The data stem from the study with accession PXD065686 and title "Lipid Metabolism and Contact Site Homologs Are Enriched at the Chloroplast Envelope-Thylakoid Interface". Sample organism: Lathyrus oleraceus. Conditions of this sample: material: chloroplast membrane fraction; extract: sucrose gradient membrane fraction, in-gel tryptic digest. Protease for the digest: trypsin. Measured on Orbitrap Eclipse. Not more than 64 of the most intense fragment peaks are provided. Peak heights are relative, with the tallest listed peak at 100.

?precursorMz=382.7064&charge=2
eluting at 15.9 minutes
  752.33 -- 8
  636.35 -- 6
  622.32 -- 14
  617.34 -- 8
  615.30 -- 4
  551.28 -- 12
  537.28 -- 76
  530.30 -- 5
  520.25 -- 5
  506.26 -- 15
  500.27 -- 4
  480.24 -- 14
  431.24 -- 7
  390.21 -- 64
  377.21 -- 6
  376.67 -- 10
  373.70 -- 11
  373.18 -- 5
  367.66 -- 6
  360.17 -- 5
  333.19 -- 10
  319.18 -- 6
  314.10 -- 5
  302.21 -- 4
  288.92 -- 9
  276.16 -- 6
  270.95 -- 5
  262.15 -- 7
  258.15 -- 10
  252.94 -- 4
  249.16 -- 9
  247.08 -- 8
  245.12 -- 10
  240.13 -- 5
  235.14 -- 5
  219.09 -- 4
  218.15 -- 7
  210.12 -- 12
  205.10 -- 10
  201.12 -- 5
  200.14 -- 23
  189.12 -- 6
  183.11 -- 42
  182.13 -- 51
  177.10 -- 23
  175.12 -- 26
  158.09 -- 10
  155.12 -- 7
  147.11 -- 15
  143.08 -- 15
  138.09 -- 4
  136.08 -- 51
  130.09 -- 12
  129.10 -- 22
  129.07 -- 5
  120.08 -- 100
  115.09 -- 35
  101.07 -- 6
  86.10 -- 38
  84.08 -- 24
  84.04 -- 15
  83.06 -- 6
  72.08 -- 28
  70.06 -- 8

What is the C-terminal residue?
R, arginine.

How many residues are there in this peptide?
Residue count: 7.

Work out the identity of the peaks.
[(175.12, "y1 +R"), (262.15, "y2 +S"), (333.19, "y3 +A"), (390.21, "y4 +G"), (537.28, "y5 +F"), (636.35, "y6 +V"), (158.09, "y1-17"), (245.12, "y2-17"), (373.18, "y4-17"), (520.25, "y5-17"), (210.12, "b2-18"), (101.07, "a1"), (200.14, "a2"), (373.70, "precursor-18^2"), (129.07, "GA internal"), (177.10, "FG-28 internal"), (205.10, "FG internal"), (72.08, "imm. V"), (84.04, "imm. Q-17"), (120.08, "imm. F")]

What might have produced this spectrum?
QVFGASR (confidence 99%)

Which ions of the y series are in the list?
y1, y2, y3, y4, y5 and y6.

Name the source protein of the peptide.
Enoyl reductase (ER) domain-containing protein (KIW84_043701, A0A9D4XEI3, Pisum sativum), residues 251 to 257.